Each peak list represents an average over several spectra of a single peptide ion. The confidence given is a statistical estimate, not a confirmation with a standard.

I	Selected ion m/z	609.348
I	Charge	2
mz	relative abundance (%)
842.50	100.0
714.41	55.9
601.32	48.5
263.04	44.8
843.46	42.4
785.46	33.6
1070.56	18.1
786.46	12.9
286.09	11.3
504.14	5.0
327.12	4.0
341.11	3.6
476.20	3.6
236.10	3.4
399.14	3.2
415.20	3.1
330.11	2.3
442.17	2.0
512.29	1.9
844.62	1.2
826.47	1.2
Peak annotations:
| m/z | ion |
|---|---|
| 263.04 | b2 |
| 415.20 | b4-H2O |
| 476.20 | a5 |
| 504.14 | b5 |
| 601.32 | y5 |
| 714.41 | y6 |
| 785.46 | y7 |
| 786.46 | y7 isotope |
| 842.50 | y8 |
| 843.46 | y8 isotope |
| 1070.56 | y10 |
Possible sequences:
1. FDLGALVDLVR (99%)
Elemental formula: C56H92N14O16; Share of listed intensity explained: 92%; Residues the ladder does not order: V7-R11

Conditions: Organism(s): Zea mays. For these spectra the fragmentation method was HCD. The fragment scans are low resolution (about ±0.5 m/z).